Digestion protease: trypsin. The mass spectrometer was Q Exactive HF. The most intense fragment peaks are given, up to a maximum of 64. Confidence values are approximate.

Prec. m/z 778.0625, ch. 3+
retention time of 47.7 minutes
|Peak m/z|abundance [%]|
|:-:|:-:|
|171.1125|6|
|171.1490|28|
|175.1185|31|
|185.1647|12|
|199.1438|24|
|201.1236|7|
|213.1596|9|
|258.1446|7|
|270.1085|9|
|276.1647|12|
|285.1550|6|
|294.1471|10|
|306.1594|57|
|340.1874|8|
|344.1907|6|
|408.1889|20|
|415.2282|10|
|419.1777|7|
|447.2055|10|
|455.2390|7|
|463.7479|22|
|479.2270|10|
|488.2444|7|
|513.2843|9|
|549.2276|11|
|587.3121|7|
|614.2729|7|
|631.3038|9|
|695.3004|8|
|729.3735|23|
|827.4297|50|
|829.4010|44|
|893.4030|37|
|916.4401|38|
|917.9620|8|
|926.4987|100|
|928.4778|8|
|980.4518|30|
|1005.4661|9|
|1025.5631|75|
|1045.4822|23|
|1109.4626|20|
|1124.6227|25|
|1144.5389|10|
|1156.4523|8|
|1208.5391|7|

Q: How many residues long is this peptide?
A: 22 residues.

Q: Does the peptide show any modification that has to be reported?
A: Yes; oxidation on M21.

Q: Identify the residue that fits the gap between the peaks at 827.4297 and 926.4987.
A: Delta = 99.0690; match: valine (V) (residue mass 99.0684).

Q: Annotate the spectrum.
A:
  294.15 y(2)
  408.19 y(3)
  479.23 y(4)
  695.30 y(6)
  893.40 y(8)
  447.21 y(8) 2+
  1109.46 y(10)
  1208.54 y(11)
  488.24 b(5)
  827.43 b(8)
  926.50 b(9)
  463.75 b(9) 2+
  1025.56 b(10)
  513.28 b(10) 2+
  1124.62 b(11)
  344.19 y(3)-CH4SO
  415.23 y(4)-CH4SO
  631.30 y(6)-CH4SO
  829.40 y(8)-CH4SO
  916.44 y(9)-CH4SO
  1045.48 y(10)-CH4SO
  1144.54 y(11)-CH4SO
  455.24 b(9)-NH3 2+
  171.15 int VV-CO
  185.16 int LV-CO
  199.14 int VV
  213.16 int LV
  340.19 int PEL

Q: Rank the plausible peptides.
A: ASSNKPELVVVVESPTSEANM[Oxidation]K [confident, 99%]

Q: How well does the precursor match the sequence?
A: Calculation gives m/z 778.0615, hence an error of +1.2 ppm.

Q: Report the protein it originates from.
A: Phosphomannomutase / phosphoglucomutase (SAMN04488557_4163, A0A1I7NWU2, Hyphomicrobium facile), residues 455 to 476 (not unique: other genes encoding it, 1).

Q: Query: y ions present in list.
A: y2, y3, y4, y6, y8, y10 and y11.